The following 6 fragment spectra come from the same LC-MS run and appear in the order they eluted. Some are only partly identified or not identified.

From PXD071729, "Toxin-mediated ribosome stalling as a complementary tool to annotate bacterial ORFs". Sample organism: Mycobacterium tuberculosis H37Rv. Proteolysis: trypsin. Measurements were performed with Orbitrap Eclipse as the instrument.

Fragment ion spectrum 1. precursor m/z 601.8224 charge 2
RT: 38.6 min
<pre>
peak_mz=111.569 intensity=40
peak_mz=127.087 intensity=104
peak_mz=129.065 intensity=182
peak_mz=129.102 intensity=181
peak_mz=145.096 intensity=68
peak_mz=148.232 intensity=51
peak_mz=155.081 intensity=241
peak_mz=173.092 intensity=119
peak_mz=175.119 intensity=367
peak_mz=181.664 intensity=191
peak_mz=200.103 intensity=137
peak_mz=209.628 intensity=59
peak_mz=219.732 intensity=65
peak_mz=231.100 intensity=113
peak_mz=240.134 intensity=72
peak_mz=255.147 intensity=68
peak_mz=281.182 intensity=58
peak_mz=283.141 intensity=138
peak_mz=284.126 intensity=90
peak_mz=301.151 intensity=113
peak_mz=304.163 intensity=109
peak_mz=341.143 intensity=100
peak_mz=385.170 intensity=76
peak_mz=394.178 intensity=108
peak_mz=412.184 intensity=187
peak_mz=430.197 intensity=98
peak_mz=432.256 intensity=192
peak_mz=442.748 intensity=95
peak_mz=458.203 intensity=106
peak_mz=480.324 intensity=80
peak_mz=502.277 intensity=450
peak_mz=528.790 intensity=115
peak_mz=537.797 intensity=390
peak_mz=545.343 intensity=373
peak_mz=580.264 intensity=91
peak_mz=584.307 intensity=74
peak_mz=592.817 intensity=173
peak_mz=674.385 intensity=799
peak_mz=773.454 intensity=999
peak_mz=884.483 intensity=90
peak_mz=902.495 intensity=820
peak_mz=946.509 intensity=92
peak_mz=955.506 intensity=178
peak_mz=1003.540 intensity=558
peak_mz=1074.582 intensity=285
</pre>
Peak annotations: y1 +R 175.119, y2 +E 304.163, y3 +K 432.256, y4 +L 545.343, y5 +E 674.385, y6 +V 773.454, y7 +E 902.495, y8 +T 1003.540, y8^2 502.277, y9 +A 1074.582, y9^2 537.797, b2 +GA 129.065, b3 +A 200.103, b4 +T 301.151, b5 +E 430.197, y7-18 884.483, y7-18^2 442.748, y9-18^2 528.790, b4-18 283.141, b5-18 412.184, p-18^2 592.817, AT-28 internal 145.096, AT-18 internal 155.081, AT internal 173.092, TE internal 231.100
Matches:
1) GAATEVELKER - firm
Modifications: none
Monoisotopic mass: 1201.6303 Da
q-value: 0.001

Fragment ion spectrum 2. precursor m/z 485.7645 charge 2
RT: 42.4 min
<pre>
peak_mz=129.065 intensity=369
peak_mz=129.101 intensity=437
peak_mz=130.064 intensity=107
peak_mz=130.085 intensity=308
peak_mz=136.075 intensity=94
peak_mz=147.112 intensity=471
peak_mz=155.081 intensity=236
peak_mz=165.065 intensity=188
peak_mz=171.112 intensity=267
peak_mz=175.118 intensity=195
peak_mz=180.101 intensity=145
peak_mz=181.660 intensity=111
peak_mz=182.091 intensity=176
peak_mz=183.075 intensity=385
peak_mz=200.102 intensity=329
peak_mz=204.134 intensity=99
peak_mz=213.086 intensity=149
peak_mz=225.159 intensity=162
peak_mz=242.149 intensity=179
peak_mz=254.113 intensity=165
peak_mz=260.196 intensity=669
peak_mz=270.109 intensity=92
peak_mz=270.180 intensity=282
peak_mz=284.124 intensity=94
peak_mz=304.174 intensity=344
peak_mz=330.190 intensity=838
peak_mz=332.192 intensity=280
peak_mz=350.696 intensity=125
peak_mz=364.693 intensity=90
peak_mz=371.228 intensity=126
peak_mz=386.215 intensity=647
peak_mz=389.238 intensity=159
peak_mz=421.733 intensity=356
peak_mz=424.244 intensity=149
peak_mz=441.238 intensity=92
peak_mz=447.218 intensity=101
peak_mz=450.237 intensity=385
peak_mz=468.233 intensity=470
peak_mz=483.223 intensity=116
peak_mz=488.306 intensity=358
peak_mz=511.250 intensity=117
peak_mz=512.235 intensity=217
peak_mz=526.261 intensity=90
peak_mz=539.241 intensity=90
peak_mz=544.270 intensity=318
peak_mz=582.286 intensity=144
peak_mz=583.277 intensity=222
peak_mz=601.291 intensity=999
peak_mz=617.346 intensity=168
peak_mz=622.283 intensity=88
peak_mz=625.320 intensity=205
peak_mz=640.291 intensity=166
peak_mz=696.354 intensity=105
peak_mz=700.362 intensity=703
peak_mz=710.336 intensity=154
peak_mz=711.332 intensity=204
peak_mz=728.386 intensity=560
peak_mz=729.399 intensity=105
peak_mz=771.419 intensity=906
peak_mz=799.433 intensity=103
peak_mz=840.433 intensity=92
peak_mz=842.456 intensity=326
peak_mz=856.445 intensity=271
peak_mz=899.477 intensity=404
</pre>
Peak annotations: y1 +K 147.112, y2 +L 260.196, y3 +E 389.238, y4 +V 488.306, y5 +E 617.346, y6^2 +T[-18.0106] 350.696, y7 +A 771.419, y7^2 386.215, y8 +A 842.456, y8^2 421.733, y9 +G 899.477, b2 +AG 129.065, b3 +A 200.102, b7 582.286, b8 +E 711.332, y1-18 129.101, y1-17 130.085, y3-18 371.228, y9-18^2 441.238, b3-18 182.091, AT[-18.0106]E internal 284.124
Matches:
1) AGAAT[-18.0106]EVELK - good
Modifications: dehydration on T5
Monoisotopic mass: 969.5131 Da
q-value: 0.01

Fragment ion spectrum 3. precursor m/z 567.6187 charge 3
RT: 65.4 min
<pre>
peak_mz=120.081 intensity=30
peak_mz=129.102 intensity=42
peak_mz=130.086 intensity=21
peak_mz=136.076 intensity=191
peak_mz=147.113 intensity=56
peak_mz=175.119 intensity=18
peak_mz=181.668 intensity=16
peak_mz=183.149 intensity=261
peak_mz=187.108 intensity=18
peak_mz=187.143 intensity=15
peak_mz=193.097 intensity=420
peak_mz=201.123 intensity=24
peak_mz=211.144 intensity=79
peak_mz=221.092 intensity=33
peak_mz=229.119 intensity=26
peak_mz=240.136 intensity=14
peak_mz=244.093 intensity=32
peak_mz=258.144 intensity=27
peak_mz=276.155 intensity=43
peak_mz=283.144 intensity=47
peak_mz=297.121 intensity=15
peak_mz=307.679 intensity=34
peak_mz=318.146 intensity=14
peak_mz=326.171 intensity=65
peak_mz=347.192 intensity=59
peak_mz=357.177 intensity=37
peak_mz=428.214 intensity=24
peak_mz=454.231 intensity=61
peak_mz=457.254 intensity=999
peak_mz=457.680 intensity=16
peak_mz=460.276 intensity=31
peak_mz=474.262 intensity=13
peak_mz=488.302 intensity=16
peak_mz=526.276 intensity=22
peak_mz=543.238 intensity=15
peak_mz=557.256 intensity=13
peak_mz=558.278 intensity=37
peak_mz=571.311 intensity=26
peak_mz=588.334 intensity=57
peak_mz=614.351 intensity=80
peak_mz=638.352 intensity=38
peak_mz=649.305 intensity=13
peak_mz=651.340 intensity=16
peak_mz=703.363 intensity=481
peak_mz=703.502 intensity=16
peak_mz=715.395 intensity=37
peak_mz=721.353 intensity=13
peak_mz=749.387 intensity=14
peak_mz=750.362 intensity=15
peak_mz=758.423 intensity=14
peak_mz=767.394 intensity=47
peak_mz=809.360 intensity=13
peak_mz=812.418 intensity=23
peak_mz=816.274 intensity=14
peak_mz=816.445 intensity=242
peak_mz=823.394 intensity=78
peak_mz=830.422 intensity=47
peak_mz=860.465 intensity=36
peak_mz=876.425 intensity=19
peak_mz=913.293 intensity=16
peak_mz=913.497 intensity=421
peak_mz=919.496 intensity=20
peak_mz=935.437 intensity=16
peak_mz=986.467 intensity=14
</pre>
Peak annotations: y1 +K 147.113, y6 614.351, y6^2 307.679, y7 +T 715.395, y8 +D 830.422, b2 +VE 229.119, b5 +EQG 543.238, y1-18 129.102, y1-17 130.086, y8-18 812.418, a2 201.123
Matches:
1) VEEQGLDVDTPAEVAK selected as M+1 - good
Modifications: none
Monoisotopic mass: 1698.8312 Da
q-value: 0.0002

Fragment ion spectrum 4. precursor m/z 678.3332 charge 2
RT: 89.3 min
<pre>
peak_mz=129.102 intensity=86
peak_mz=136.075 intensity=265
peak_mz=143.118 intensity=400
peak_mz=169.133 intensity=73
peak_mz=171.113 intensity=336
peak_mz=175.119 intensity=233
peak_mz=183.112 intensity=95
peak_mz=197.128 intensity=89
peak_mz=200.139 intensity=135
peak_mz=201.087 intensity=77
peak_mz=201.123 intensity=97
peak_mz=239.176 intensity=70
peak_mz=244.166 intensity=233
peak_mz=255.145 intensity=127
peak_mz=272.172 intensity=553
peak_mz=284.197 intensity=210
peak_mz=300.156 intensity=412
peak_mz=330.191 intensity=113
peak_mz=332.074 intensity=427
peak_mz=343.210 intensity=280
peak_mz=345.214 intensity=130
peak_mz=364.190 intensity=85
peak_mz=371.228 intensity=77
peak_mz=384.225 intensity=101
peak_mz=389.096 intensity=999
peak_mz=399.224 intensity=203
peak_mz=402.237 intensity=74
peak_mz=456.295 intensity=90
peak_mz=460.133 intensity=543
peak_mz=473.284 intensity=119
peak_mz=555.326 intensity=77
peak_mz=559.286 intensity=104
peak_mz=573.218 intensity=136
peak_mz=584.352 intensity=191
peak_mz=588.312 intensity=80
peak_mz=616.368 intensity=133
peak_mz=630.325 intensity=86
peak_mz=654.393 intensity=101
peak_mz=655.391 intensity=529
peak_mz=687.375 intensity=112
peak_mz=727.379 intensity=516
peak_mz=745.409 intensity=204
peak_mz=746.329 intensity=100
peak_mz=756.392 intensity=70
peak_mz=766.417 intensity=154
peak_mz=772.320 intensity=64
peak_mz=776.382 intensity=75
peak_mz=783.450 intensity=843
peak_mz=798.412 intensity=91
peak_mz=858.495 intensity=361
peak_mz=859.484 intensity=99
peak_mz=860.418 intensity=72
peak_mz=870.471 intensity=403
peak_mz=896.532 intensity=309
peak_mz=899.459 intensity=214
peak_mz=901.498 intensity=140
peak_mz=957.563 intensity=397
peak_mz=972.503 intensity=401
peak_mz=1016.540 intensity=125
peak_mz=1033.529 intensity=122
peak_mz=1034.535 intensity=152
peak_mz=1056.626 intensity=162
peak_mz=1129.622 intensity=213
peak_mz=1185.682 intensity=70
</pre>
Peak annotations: y1 +R 175.119, y2 +P 272.172, y3 +A 343.210, y4 +L 456.295, y5 +Q 584.352, y6 +A 655.391, y7 +Q 783.450, y8 +I 896.532, b3 +C[+39.9949]MG 332.074, b4 +G 389.096, b5 +A 460.133, b6 +I 573.218, b8 +QA 772.320, y2-17 255.145, y7-17 766.417, AIQA internal 384.225
Matches:
1) C[+39.9949]MGGAIQAQLAPR - fair

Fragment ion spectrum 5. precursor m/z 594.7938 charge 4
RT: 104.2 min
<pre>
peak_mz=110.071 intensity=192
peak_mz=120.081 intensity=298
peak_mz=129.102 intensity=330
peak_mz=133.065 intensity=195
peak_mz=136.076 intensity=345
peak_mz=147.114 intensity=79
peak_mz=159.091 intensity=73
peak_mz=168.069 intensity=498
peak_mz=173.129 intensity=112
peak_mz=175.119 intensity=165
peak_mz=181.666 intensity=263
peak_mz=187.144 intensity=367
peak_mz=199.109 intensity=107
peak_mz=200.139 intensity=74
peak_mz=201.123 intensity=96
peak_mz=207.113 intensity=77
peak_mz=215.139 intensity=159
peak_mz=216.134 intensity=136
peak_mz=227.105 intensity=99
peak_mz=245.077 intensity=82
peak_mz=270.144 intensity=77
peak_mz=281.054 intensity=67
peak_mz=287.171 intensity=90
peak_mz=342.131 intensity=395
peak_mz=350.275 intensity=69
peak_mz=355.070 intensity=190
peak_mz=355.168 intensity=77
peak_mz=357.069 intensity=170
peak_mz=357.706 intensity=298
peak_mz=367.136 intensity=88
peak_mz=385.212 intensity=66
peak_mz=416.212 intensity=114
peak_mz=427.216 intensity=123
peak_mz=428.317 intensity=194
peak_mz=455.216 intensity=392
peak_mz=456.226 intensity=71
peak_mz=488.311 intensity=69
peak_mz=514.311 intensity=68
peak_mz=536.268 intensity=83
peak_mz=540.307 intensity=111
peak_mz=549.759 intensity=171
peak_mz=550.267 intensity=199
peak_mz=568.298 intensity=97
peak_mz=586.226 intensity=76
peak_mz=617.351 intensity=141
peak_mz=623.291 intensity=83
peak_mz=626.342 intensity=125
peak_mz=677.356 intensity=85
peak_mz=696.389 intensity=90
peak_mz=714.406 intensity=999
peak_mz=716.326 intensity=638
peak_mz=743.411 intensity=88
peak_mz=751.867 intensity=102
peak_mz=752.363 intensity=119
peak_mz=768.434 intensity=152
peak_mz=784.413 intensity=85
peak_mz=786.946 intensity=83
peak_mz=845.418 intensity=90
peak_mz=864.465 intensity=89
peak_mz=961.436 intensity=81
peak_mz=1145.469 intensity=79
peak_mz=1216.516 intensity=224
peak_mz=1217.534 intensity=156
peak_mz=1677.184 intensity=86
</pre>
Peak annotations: y1 +K 147.114, y3^2 +LI 187.144, y4 +D 488.311, y5 +E 617.351, y6 +P 714.406, y6^2 357.706, b2 +SK 216.134, b3 +A 287.171, b4 +E 416.212, b9 961.436, b10^2 +H 549.759, b11^2 +F 623.291, b13^2 +AD 716.326, y1-18 129.102, y6-18 696.389, b2-17 199.109, b3-17 270.144, PED internal 342.131, PEDL internal 455.216, PEDLI internal 568.298, immonium H 110.071, immonium F 120.081
Matches:
1) SKAEIDTTDHFADVMPEDLIK selected as M+1 - firm
Modifications: none
Monoisotopic mass: 2374.1362 Da
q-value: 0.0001

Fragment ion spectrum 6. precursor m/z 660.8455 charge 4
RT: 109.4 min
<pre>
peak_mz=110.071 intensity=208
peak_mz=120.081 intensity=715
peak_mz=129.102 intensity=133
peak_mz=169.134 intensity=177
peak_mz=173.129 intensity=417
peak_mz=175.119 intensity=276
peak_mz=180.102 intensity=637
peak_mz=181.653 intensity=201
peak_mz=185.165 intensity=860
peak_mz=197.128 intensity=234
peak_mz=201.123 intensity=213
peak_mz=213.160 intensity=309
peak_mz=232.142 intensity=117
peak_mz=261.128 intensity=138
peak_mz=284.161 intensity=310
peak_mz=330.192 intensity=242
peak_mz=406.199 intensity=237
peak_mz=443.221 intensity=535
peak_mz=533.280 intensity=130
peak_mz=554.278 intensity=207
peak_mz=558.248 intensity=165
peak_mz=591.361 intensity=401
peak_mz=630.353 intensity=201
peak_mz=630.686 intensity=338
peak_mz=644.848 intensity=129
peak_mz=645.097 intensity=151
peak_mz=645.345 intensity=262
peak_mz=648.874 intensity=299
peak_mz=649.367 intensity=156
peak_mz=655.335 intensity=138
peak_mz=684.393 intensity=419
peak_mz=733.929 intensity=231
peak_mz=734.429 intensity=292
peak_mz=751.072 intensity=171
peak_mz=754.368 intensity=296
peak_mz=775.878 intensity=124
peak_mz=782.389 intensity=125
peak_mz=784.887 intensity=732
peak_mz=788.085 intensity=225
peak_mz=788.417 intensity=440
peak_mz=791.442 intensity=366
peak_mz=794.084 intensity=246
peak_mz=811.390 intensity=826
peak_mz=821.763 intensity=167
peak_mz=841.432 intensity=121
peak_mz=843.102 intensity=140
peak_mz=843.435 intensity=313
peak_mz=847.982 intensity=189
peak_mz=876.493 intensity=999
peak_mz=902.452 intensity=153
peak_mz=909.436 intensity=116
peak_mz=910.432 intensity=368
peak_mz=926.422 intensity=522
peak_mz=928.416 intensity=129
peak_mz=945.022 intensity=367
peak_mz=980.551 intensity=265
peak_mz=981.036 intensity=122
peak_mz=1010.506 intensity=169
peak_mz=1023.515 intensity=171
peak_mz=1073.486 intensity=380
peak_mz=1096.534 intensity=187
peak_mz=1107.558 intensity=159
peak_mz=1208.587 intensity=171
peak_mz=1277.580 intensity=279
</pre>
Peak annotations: y1 +R 175.119, y11^2 591.361, y12^2 +D 648.874, y13^2 +A 684.393, y14^2 +V 733.929, y15^2 +D 791.442, y16^2 +L 847.982, y17^2 +G 876.493, y18^2 +H 945.022, y18^3 630.353, y19^2 +A 980.551, y21^3 +TW[+3.9949] 751.072, y22^3 +E 794.084, y23^3 +M[+15.9949] 843.102, b2 +LM[+15.9949] 261.128, b2-64 197.128, p-64^4 644.848, immonium H 110.071, y18^3+i 630.686, p-64^4+i 645.097, p-64^4+2i 645.345, y14^2+i 734.429, y23^3+i 843.435
Matches:
1) LM[+15.9949]ETW[+3.9949]AHGLDVADALGVIRPATQR - good
Modifications: oxidation on M2 and oxidation to kynurenine on W5
Monoisotopic mass: 2639.3490 Da
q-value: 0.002